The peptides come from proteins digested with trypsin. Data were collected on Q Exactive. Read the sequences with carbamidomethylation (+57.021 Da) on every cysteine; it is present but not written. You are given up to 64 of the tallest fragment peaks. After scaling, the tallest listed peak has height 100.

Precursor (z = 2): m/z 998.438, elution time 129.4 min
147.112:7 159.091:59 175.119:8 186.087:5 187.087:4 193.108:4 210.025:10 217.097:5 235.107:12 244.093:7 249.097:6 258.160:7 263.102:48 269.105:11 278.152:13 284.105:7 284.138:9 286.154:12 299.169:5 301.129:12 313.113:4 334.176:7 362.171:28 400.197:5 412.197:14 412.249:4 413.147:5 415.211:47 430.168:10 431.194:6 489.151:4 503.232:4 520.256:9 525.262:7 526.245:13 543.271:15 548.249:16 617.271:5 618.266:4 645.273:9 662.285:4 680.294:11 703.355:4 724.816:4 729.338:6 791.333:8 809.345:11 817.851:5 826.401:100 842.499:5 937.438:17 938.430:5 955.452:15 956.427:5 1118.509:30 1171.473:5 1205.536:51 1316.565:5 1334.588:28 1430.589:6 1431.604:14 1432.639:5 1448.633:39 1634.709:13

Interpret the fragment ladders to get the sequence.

The 2+ precursor at m/z 998.438 corresponds to a neutral mass of 1994.861 Da.

Starting from water plus a proton (19.018), the y series reads from the C-terminus:
y1 147.112: +128.094 = K
y2 278.152: +131.040 = M
y3 415.211: +137.059 = H
y4 543.271: +128.060 = Q
y6 826.401: +283.130 = maybe P + W; order not shown
y7 955.452: +129.051 = E
y8 1118.509: +163.057 = Y
y9 1205.536: +87.027 = S
y10 1334.588: +129.052 = E
y11 1448.633: +114.045 = N
y12 1634.709: +186.076 = W
Going from the last y ion to the whole peptide (MH+): 361.16 = a gap (residues unknown)

b ions, from the N-terminus, starting at a proton (1.007):
b2 263.102: +262.095 = maybe D + F, or M + M; order not shown
b3 362.171: +99.069 = V
b4 548.249: +186.078 = W
b5 662.285: +114.036 = N
b6 791.333: +129.048 = E

Sequence with mass gaps: {262.095}VWNESYE{283.130}QHMK.

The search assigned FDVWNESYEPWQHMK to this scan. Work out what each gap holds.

262.095 Da is FD, whose residues add up to 262.095.
283.130 Da is PW, whose residues add up to 283.132.
Calculated mass 1994.862 Da; observed 1994.861 Da.

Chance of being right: 99%
What each peak is: 147.112 [y1], 159.091 [imm(W)], 235.107 [a2], 244.093 [NE internal], 258.160 [VW-CO internal], 263.102 [b2], 269.105 [HM internal], 278.152 [y2], 284.138 [PW internal], 286.154 [VW internal], 301.129 [WN internal], 334.176 [a3], 362.171 [b3], 400.197 [VWN internal], 412.197 [PWQ internal], 415.211 [y3], 430.168 [WNE internal], 520.256 [a4], 525.262 [y4-H2O], 526.245 [y4-NH3], 543.271 [y4], 548.249 [b4], 645.273 [b5-NH3], 662.285 [b5], 680.294 [PWQHM internal], 724.816 [y11++], 791.333 [b6], 809.345 [y12-NH3++], 817.851 [y12++], 826.401 [y6], 937.438 [y7-H2O], 955.452 [y7], 1118.509 [y8], 1205.536 [y9], 1316.565 [y10-H2O], 1334.588 [y10], 1431.604 [y11-NH3], 1448.633 [y11], 1634.709 [y12]